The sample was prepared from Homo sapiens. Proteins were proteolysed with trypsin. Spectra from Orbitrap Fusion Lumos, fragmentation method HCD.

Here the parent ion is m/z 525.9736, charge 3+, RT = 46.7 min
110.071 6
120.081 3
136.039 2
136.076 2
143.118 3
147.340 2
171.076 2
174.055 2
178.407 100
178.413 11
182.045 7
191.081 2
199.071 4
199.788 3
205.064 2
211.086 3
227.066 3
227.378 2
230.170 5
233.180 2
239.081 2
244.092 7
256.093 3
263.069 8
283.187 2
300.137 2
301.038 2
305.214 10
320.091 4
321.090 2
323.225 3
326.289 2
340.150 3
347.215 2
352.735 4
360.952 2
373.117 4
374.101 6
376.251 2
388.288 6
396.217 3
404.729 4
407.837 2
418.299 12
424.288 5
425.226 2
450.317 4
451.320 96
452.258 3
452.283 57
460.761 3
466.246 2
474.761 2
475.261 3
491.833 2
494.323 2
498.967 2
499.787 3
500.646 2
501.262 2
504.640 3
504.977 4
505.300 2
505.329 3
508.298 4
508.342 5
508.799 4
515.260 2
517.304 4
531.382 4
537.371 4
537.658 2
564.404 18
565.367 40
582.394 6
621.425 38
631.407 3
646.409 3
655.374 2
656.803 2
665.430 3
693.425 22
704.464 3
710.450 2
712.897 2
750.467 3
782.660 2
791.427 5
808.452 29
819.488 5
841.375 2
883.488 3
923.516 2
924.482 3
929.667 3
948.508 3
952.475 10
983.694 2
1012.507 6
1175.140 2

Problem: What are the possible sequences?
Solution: [TMTpro]-FLQDM[Oxidation]GLK[TMTpro]
Posterior probability: 99%

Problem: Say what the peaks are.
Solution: imm. F (120.081); internal-M[Oxidation]G (205.064); internal-QD (244.092); internal-DM[Oxidation] (263.069); cleaved tag (305.214); internal-DM[Oxidation]G (320.091); a_1 (424.288); y_1 (451.320); b_1 (452.283); parent-64(3+) (504.640); parent-64(3+) isotope (504.977); a_2 (537.371); y_2 (564.404); b_2 (565.367); y_3 (621.425); a_3 (665.430); b_3 (693.425); y_4-64 (704.464); b_4-17 (791.427); b_4 (808.452); y_5-64 (819.488); y_5 (883.488); b_6-64 (948.508); b_6 (1012.507)

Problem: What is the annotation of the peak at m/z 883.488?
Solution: m/z 883.488, ion y_5, the last 5 residues (DMGLK), charge 1+.

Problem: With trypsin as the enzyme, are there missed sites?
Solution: No missed sites.

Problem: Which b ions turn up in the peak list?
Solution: b1, b2, b3, b4 and b6.

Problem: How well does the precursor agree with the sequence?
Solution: From the calculated m/z, 525.9735, an error of +0.1 ppm follows.